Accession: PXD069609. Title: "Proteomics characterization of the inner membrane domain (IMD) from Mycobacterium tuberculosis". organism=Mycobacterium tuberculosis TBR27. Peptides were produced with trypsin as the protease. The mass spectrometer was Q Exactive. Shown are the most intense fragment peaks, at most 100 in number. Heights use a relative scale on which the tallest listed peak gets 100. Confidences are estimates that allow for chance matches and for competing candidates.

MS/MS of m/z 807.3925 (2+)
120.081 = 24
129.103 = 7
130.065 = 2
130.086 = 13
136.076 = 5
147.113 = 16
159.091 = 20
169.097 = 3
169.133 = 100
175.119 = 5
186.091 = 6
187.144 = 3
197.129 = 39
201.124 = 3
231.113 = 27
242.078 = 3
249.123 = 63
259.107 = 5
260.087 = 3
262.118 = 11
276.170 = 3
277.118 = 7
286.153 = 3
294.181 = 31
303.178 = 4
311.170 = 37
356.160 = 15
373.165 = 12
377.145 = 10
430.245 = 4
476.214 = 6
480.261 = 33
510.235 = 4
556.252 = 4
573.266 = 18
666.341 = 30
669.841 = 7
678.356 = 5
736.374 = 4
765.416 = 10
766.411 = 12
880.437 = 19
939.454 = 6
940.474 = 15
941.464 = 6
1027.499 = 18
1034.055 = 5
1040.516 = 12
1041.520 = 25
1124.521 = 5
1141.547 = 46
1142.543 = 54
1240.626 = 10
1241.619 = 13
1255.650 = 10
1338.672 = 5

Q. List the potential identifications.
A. EFPVNFDVWWFK
Confidence: very high, 99%

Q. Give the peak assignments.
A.
147.11,y1
294.18,y2
480.26,y3
666.34,y4
765.42,y5
880.44,y6
1027.50,y7
1141.55,y8
1240.63,y9
277.12,b2
129.10,y1-H2O
130.09,y1-NH3
276.17,y2-H2O
1124.52,y8-NH3
259.11,b2-H2O
356.16,b3-H2O
249.12,a2
169.13,int(PV-CO)
197.13,int(PV)
262.12,int(NF)
286.15,int(VW)
311.17,int(PVN)
373.17,int(WW)
377.15,int(NFD)
476.21,int(VNFD)
573.27,int(PVNFD)
120.08,immonium F
159.09,immonium W
1142.54,y8 isotope
1241.62,y9 isotope

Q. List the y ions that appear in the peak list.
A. y1, y2, y3, y4, y5, y6, y7, y8 and y9.

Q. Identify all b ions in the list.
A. b2.

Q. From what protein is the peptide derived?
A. Oxidoreductase (ubiF, A0A045JSM5), residues 227 to 238 (shared; other genes: 2).